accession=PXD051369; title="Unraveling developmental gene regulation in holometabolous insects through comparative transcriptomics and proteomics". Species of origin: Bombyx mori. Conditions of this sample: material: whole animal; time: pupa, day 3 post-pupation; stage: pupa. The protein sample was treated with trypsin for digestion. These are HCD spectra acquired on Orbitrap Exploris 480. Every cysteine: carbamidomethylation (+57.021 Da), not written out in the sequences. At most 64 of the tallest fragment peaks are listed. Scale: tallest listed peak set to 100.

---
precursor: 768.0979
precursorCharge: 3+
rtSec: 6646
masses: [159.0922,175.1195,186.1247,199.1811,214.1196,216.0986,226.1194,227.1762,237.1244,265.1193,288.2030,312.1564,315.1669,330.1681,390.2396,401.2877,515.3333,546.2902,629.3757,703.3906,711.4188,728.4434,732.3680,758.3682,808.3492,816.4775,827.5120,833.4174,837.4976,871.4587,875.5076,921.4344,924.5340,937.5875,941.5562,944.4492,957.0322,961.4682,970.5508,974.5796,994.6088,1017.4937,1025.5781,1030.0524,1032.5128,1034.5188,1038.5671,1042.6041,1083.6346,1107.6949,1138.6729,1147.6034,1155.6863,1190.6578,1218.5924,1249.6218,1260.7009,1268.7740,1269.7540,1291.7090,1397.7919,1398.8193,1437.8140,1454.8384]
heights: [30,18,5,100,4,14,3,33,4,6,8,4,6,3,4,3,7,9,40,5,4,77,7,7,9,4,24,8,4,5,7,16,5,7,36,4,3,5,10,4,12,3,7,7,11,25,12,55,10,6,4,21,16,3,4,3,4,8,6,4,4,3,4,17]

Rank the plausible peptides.
LIYTDNKGELITNVVNNLIR, probability 99%

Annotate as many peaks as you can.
{"y(1)": 175.1195, "internal KG": 186.1247, "a(2)": 199.1811, "internal NV": 214.1196, "internal TN": 216.0986, "b(2)": 227.1762, "internal YT-CO": 237.1244, "internal YT": 265.1193, "y(2)": 288.2030, "internal KGE": 315.1669, "b(3)": 390.2396, "y(3)": 401.2877, "y(4)": 515.3333, "y(5)": 629.3757, "y(6)-NH3": 711.4188, "y(6)": 728.4434, "y(7)": 827.5120, "y(8)-NH3": 924.5340, "y(8)": 941.5562, "y(17)++": 957.0322, "b(9)-NH3": 1017.4937, "y(9)-NH3": 1025.5781, "y(18)-NH3++": 1030.0524, "b(9)": 1034.5188, "y(18)++": 1038.5671, "y(9)": 1042.6041, "b(10)": 1147.6034, "y(10)": 1155.6863, "y(11)": 1268.7740, "y(13)-NH3": 1437.8140, "y(13)": 1454.8384}
Probably mixed in: FPTSEVGAFLQLAR, charge 2, m/z 768.42; its peaks: y(8) 875.5076, y(9) 974.5796, y(11) 1190.6578, y(12) 1291.7090